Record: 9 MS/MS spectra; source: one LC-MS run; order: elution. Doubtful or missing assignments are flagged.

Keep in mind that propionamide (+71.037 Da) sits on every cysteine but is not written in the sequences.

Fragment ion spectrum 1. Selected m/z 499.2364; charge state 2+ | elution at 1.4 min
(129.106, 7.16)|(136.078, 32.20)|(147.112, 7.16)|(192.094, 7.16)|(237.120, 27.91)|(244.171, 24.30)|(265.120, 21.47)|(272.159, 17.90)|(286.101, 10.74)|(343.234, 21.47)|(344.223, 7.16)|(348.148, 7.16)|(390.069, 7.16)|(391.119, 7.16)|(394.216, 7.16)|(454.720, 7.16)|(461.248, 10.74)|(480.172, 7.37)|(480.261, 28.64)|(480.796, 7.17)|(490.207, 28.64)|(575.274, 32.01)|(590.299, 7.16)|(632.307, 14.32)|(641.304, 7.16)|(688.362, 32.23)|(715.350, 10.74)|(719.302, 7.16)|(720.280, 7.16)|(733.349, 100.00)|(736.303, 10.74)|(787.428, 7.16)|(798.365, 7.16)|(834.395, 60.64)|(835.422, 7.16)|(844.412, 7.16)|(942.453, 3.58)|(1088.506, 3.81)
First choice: YTTCDVPK (0.85)
Calculated monoisotopic mass: 996.4586 Da | Backbone bonds with an ion: 5 of 7 | From protein: Phosphoglycerate mutase (bpgm, A0A8C4IKB8) | Measured neutral mass: 996.458 Da | Stretches of unproven order: C4-D5, V6-P7
Explained peaks: immonium Y at 136.078, y1+ at 147.112, a2+ at 237.120, b2+ at 265.120, y3+ at 343.234, y5+ at 632.307, y6-H2O+ at 715.350, y6+ at 733.349, b6-H2O+ at 736.303, y7+ at 834.395

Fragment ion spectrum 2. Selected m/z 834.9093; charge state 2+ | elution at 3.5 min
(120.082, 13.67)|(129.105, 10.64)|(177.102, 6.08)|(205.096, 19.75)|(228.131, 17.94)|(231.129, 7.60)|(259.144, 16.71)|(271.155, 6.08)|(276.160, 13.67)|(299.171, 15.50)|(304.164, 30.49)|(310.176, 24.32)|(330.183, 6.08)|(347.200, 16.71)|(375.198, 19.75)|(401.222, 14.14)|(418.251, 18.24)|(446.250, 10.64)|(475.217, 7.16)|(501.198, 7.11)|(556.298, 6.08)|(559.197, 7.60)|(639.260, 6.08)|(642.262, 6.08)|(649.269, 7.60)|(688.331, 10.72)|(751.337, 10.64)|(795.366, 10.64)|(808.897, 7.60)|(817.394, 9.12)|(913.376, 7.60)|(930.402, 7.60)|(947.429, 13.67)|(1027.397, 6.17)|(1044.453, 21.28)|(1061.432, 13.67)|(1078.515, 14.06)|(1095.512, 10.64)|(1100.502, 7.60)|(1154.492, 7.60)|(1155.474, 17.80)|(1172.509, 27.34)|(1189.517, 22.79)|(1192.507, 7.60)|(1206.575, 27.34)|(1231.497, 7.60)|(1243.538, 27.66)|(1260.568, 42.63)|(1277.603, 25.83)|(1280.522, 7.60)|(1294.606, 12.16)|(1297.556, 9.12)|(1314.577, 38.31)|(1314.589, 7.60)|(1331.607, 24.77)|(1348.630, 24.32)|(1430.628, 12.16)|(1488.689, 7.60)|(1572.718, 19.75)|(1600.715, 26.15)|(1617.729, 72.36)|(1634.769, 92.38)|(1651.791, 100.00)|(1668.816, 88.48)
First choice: not identified
Measured neutral mass: 1667.804 Da

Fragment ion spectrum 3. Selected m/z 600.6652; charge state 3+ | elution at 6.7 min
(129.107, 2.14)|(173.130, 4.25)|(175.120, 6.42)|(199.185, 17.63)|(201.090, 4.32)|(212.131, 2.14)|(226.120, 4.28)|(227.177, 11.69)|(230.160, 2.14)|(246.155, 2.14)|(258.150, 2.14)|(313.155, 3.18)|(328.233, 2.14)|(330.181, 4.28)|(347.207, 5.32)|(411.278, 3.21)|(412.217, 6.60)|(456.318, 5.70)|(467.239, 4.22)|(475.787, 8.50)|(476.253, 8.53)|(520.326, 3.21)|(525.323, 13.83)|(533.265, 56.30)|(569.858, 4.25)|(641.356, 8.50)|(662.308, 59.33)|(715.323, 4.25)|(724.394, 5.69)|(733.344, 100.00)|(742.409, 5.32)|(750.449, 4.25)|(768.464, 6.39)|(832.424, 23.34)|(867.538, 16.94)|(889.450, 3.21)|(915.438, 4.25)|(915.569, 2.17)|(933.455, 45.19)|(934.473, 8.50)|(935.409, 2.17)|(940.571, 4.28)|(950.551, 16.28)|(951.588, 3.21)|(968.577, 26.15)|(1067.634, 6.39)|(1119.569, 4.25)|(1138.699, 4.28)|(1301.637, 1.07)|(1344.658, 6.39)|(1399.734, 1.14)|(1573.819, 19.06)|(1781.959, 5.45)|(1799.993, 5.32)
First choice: no reliable match
Measured neutral mass: 1798.974 Da

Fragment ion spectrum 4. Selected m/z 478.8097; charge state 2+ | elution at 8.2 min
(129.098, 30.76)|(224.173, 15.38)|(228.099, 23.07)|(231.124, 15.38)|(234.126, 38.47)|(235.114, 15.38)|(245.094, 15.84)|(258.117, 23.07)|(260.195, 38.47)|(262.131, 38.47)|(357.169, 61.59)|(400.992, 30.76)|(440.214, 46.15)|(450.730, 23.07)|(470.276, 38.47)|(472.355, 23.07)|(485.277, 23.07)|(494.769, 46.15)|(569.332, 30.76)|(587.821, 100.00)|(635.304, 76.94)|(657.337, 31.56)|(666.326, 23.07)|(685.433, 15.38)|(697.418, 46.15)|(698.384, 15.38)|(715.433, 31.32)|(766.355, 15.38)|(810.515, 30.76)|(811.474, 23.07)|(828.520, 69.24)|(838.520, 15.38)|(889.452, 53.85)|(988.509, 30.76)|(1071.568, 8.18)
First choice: unidentified
Measured neutral mass: 955.605 Da

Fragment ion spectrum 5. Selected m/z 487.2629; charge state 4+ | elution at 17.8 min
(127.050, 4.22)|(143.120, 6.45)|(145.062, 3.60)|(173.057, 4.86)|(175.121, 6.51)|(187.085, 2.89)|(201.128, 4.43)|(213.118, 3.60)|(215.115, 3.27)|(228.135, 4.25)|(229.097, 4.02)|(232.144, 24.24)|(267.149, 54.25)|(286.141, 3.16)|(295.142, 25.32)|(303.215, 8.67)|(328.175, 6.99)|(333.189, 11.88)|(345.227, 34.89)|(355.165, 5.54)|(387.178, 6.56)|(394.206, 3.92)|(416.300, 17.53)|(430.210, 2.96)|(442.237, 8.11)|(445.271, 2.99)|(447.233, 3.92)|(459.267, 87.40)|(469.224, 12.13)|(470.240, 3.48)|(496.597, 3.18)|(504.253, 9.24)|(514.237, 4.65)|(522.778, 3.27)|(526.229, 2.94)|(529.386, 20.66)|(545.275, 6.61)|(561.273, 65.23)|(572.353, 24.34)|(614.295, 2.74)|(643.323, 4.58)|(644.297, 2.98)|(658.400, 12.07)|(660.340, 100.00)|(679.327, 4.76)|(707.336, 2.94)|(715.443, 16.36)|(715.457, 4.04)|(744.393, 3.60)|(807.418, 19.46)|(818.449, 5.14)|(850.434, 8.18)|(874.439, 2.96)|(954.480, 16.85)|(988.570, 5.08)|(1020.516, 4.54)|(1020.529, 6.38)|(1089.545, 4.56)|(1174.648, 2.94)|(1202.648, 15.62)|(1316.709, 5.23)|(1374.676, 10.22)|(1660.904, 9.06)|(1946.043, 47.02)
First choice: unidentified
Measured neutral mass: 1945.022 Da

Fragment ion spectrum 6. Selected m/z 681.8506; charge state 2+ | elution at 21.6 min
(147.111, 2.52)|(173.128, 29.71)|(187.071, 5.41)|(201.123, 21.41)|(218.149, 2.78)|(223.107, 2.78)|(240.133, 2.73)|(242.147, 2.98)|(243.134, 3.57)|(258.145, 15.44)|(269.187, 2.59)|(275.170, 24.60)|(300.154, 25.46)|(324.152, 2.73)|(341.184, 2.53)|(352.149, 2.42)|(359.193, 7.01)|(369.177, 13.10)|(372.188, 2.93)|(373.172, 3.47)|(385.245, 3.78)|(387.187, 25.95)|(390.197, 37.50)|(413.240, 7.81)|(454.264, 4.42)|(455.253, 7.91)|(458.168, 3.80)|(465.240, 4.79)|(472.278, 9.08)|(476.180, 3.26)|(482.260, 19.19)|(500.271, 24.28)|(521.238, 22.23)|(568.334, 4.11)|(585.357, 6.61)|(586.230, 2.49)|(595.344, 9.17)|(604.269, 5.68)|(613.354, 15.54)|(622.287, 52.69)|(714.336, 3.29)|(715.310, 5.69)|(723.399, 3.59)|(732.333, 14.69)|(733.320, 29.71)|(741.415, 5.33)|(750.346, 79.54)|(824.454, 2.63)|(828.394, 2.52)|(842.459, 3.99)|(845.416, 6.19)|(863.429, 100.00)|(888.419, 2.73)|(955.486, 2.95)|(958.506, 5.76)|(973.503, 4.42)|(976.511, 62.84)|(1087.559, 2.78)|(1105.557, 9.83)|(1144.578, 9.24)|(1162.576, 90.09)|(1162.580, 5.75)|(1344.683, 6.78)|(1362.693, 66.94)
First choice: SLGEQKEALMEK (0.55)
Measured neutral mass: 1361.687 Da
Explained peaks: y1+ at 147.111, a2+ at 173.128, b2+ at 201.123, b3-H2O+ at 240.133, b3+ at 258.145, int. LGE at 300.154, a4+ at 359.193, b4-H2O+ at 369.177, b4+ at 387.187, y8-H2O+ at 958.506, y8+ at 976.511, y9+ at 1105.557, y10+ at 1162.576, prec+ at 1362.693

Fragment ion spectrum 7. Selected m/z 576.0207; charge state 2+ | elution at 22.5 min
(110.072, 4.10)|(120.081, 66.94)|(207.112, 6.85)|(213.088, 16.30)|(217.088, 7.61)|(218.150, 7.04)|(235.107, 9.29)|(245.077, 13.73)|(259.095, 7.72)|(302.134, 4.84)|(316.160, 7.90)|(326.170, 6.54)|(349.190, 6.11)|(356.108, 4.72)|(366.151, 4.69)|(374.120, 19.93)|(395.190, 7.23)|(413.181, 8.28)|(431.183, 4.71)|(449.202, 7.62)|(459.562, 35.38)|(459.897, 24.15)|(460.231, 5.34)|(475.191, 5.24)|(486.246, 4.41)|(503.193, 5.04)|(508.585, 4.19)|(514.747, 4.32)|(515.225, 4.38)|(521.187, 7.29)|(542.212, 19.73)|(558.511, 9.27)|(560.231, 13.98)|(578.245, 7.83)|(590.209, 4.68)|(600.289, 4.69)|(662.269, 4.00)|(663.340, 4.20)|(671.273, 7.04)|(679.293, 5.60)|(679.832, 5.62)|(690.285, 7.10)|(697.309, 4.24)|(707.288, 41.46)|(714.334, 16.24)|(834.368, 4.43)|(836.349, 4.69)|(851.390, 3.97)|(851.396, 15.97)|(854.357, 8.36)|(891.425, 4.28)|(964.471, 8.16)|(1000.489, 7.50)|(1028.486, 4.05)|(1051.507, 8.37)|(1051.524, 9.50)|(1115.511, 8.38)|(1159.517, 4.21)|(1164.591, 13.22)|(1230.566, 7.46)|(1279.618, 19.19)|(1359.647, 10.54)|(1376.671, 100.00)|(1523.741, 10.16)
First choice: unassigned
Measured neutral mass: 1150.027 Da

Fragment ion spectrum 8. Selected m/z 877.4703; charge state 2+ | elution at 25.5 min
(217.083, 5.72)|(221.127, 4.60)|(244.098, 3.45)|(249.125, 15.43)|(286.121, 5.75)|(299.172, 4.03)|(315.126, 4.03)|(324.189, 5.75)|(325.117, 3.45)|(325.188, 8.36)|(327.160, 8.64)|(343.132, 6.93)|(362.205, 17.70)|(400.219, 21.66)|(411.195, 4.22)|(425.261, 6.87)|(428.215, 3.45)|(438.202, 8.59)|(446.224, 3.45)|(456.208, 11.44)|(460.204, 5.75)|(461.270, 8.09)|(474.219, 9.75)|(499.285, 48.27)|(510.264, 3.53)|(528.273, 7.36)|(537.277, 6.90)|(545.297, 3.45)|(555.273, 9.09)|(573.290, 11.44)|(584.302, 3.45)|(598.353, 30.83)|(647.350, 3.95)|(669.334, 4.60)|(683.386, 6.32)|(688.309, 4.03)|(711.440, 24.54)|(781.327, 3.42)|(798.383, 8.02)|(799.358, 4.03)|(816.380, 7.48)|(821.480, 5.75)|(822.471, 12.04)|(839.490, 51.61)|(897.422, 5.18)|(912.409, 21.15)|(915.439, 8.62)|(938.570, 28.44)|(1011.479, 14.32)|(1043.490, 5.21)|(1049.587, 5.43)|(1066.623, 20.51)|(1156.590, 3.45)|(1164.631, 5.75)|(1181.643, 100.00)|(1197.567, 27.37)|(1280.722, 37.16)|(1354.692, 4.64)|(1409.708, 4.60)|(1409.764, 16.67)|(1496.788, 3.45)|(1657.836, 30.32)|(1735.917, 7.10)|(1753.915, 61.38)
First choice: ESRVTDAGINLEPPKK (0.40)
Measured neutral mass: 1752.926 Da
Explained peaks: b2+ at 217.083, y8-NH3++ at 461.270, b5+ at 573.290, y5+ at 598.353, y6+ at 711.440, b8-H2O+ at 798.383, b8-NH3+ at 799.358, b8+ at 816.380, y8+ at 938.570, y10-NH3+ at 1049.587, y10+ at 1066.623, b11+ at 1156.590, y11-NH3+ at 1164.631, y11+ at 1181.643

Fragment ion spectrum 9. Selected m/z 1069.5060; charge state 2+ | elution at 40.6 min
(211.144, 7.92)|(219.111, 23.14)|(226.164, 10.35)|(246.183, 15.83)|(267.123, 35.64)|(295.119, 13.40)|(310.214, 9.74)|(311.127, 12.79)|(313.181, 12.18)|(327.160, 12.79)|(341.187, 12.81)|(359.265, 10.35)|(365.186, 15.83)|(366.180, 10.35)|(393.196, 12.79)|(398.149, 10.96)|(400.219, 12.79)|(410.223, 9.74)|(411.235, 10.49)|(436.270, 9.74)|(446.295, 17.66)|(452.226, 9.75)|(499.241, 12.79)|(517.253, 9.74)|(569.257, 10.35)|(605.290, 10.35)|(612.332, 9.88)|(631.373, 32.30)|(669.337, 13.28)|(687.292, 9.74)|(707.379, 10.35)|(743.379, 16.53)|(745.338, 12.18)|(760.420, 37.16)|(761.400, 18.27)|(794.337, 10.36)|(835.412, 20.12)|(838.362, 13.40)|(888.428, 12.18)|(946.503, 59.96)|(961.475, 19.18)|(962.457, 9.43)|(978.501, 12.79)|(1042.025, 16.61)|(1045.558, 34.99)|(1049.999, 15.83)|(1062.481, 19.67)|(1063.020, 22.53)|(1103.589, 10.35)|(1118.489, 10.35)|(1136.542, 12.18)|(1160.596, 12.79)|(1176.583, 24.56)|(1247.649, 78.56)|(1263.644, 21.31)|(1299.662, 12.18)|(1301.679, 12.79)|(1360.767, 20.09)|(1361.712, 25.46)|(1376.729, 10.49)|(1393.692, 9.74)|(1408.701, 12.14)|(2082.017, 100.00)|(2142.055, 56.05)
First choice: not identified
Measured neutral mass: 2136.997 Da

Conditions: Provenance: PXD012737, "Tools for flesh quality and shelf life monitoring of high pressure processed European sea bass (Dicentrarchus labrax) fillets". Taxon: Dicentrarchus labrax. Myofibrillar (Tris/DTT/SDS) or sarcoplasmic (Tris) muscle extracts, acrylamide alkylation, short-GeLC in-gel trypsin digestion, C18 cleanup; nanoLC ChromXP C18 45 min gradient, TripleTOF 5600, IDA library of pooled mixture then SWATH per pool. Recorded for this sample: run type: pooled QC. Protease used: trypsin. Mass spectrometer: TripleTOF 5600.